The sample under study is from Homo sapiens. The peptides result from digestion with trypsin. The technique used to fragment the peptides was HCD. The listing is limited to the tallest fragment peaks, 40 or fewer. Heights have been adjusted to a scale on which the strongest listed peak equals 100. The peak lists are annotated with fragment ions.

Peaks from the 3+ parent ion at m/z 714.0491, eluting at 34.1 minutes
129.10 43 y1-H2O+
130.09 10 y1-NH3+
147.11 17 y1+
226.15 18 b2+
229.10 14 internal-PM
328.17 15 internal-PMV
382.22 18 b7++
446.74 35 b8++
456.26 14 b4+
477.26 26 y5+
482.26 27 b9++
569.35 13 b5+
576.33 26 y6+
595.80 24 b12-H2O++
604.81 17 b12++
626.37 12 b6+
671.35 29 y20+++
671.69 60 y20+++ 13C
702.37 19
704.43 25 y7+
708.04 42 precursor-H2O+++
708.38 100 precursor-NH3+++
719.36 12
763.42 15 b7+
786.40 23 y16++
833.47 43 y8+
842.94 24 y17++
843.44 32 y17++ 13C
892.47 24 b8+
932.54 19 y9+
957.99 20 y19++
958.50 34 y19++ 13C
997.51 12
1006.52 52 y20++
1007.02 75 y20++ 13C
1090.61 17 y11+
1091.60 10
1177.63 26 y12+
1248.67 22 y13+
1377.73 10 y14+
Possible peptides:
1. KPMVLGHEASGTVEKVGSSVK - 0.99
Modified residues: none
Molecular formula: C92H158N26O30S
Calculated monoisotopic mass: 2139.1358 Da
Mass error: -4.8 ppm
Matched intensity: 95%
Protein match: Sorbitol dehydrogenase (SORD, Q00796)
Location: 64-84
Taxon: Homo sapiens
Order not fixed by the main ion series: M3-V4, G11-T12, G17-V20